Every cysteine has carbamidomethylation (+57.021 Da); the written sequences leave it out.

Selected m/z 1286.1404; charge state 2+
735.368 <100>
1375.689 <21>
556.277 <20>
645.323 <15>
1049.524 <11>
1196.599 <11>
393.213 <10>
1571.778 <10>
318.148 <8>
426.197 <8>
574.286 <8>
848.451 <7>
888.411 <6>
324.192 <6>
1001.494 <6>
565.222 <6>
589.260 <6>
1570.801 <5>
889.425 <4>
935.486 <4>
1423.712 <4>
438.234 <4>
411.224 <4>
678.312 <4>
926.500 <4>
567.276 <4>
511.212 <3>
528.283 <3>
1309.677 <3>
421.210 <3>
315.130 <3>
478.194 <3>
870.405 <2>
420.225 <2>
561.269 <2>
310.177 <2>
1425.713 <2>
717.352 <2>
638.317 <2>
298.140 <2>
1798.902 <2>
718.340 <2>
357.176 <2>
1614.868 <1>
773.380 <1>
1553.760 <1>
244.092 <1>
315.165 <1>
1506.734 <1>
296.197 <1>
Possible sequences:
1) (-17.03)-QVISYAQDIFNLFNSIPAEQYK - high
Modified residues: cyclisation to pyroglutamate on the N-terminus | Theoretical neutral mass: 2570.2693 Da | Explained intensity: 90% | Cleavages seen: 18 of 21 | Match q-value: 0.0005 | Observed mass: 2570.266 Da | Order not fixed by the main ion series: Q1-I3, Y21-K22
Labelled peaks: 244.09 is internal QD, 296.20 is a3, 298.14 is internal PAE, 310.18 is y2, 315.13 is internal AQD, 315.17 is internal NSI, 324.19 is b3, 357.18 is internal QDI, 393.21 is b4-H2O, 411.22 is b4, 420.23 is y3-H2O, 421.21 is y3-NH3, 426.20 is internal PAEQ, 438.23 is y3, 478.19 is internal YAQD, 556.28 is b5-H2O, 567.28 is y4, 574.29 is b5, 589.26 is internal PAEQY, 638.32 is y5, 645.32 is b6, 717.35 is y6-H2O, 718.34 is y6-NH3, 735.37 is y6, 773.38 is b7, 848.45 is y7, 870.41 is b8-H2O, 888.41 is b8, 889.43 is b8 M+1, 935.49 is y8, 1001.49 is b9, 1049.52 is y9, 1196.60 is y10, 1309.68 is y11, 1375.69 is b12, 1423.71 is y12, 1553.76 is y13-NH3, 1570.80 is y13, 1571.78 is y13 M+1, 1798.90 is y15

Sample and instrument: Proteins were digested with trypsin.